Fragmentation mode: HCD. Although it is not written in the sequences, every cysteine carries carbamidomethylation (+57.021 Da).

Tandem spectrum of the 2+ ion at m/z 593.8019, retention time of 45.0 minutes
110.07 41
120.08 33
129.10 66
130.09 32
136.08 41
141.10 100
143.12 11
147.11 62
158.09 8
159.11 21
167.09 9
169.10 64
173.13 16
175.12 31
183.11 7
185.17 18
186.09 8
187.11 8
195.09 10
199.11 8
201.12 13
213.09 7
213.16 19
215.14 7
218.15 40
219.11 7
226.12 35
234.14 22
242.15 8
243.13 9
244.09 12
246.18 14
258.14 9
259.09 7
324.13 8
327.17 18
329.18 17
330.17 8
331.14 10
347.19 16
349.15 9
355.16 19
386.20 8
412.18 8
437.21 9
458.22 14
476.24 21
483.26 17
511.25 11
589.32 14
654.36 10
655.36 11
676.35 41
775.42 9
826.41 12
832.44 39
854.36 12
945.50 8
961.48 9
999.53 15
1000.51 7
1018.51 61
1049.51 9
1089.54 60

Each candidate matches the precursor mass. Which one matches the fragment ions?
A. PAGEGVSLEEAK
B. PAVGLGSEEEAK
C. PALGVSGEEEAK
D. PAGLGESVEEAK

Candidate A. Matching b and y ions: 16 for A, 7 for B, 7 for C and 9 for D.

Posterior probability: 99%
Peak identities: {"129.10": "y1-H2O+", "130.09": "y1-NH3+", "141.10": "a2+", "147.11": "y1+", "159.11": "int. VS-CO", "169.10": "b2+", "187.11": "int. VS", "201.12": "y2-NH3+", "215.14": "int. LE-CO", "218.15": "y2+", "226.12": "b3+", "243.13": "int. LE", "244.09": "int. GEG", "259.09": "int. EE", "327.17": "a4+", "329.18": "y3-H2O+", "330.17": "y3-NH3+", "347.19": "y3+", "355.16": "b4+", "412.18": "b5+", "458.22": "y4-H2O+", "476.24": "y4+", "483.26": "a6+", "511.25": "b6+", "589.32": "y5+", "676.35": "y6+", "775.42": "y7+", "832.44": "y8+", "961.48": "y9+", "1018.51": "y10+", "1089.54": "y11+"}